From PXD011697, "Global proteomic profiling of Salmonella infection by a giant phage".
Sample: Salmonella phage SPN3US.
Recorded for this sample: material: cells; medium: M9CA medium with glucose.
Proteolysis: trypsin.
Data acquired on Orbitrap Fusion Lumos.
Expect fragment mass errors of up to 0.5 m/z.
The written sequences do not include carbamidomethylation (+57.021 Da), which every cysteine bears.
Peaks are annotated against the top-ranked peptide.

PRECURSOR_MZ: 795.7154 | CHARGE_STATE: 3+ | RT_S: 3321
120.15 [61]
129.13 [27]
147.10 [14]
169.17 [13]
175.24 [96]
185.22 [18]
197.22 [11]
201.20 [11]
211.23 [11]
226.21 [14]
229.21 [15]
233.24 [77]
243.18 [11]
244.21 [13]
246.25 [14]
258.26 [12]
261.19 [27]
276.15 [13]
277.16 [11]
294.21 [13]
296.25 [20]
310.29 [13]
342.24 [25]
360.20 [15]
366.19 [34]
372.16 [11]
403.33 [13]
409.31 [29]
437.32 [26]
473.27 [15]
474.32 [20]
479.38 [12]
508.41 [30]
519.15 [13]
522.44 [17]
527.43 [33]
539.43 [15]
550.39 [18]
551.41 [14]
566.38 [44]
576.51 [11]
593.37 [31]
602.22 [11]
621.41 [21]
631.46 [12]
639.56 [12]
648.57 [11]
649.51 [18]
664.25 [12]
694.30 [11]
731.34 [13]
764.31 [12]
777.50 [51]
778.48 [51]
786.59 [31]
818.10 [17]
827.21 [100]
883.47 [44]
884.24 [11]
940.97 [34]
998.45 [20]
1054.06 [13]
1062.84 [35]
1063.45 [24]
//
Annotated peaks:
F immonium	120.15
y(1)	175.24
a(2)	233.24
b(2)-H2O	243.18
b(2)	261.19
b(3)-H2O	372.16
y(8)^2+	527.43
y(4)	539.43
b(5)-H2O	602.22
y(10)^2+	649.51
y(13)^2+	827.21
y(14)^2+	883.47
y(15)^2+	940.97
y(16)^2+	998.45
y(17)^2+	1062.84
Candidates:
#1 FLEDDLPEEEDKRTEHLNR, very strong
Modified residues: none
Calculated mass: 2384.1244 Da
Precursor mass error: -0.0 ppm
Matched intensity: 39%
Bonds covered: 9 of 18
Protein: Putative helicase (SPN3US_0073, G5DEG6)
Protein positions: 95-113
Neutral mass: 2384.124 Da
Residues whose order the peaks leave open: F1-L2, P7-E9, E10-D11, K12-E15, H16-N18